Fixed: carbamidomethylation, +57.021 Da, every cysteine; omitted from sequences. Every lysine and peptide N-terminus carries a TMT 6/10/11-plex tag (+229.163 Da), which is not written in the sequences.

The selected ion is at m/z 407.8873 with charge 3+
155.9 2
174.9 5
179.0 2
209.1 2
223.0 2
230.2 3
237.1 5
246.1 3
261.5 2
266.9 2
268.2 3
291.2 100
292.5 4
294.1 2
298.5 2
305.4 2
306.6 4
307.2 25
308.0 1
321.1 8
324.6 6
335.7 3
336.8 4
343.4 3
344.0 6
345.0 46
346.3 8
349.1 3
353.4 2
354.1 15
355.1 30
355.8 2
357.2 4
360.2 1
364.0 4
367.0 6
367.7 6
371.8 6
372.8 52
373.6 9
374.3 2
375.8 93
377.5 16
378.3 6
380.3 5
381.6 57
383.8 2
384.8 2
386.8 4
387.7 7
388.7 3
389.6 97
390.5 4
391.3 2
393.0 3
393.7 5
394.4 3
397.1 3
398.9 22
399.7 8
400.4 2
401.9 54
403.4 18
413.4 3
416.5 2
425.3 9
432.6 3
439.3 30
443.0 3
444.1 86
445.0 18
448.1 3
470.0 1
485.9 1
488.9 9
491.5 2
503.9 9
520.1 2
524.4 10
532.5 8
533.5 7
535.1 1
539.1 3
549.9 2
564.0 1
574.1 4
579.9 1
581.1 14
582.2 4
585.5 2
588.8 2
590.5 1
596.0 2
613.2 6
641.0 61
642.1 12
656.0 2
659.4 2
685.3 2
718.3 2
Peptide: NCHHVVAR
Confidence: confident
Theoretical neutral mass: 1220.6399 Da
Precursor error: +0.1 ppm
Bonds covered: 6 of 7
Marked peaks: 174.9 -> y1+ +R; 345.0 -> y3+ +VA; 444.1 -> y4+ +V; 581.1 -> y5+ +H; 291.2 -> y5++; 344.0 -> b1+ +N; 641.0 -> b3+ +CH; 389.6 -> b4++ +H; 488.9 -> b6++ +VV; 524.4 -> b7++ +A; 439.3 -> b5++ or y7++; 401.9 -> precursor-H2O+++; 445.0 -> y4+ M+1; 582.2 -> y5+ M+1; 642.1 -> b3+ M+1

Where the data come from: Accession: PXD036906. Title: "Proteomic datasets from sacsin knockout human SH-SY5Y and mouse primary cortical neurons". The sample under study is from Mus musculus. Proteins were subjected to digestion with trypsin. Note that fragmentation was by CID. Fragments were measured at unit resolution, so match them within 0.5 m/z.